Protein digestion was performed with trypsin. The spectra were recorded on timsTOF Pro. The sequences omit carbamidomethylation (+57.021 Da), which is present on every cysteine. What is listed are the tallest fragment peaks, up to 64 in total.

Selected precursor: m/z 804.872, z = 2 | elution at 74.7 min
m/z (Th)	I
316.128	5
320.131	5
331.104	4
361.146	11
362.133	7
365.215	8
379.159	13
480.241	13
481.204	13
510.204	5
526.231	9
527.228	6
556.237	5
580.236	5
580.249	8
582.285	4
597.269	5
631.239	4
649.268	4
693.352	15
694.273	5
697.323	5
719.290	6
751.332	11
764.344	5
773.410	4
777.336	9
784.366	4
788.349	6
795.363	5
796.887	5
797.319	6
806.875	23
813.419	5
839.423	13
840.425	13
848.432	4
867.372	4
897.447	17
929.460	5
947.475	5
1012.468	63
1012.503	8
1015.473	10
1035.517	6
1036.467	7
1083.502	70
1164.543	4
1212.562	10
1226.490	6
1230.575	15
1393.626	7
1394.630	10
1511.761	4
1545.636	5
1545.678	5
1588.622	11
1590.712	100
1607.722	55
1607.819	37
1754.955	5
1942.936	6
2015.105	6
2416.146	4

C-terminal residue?
Residue: lysine (K).

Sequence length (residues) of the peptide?
It contains 14 residues.

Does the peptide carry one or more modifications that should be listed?
No modification to report.

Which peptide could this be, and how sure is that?
QSYFADGFNVDFAK - 99%

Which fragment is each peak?
b3-H2O 361.146 | b3-NH3 362.133 | y3 365.215 | b3 379.159 | y4 480.241 | b4 526.231 | b5-NH3 580.236 | b5 597.269 | y6 693.352 | b6-H2O 694.273 | y12^2 697.323 | y7 840.425 | y8 897.447 | y9 1012.468 | y10 1083.502 | y11-H2O 1212.562 | b11-H2O 1226.490 | y11 1230.575 | y12 1393.626 | y12+i 1394.630

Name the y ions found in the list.
y3, y4, y6, y7, y8, y9, y10, y11 and y12.

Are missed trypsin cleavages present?
None present.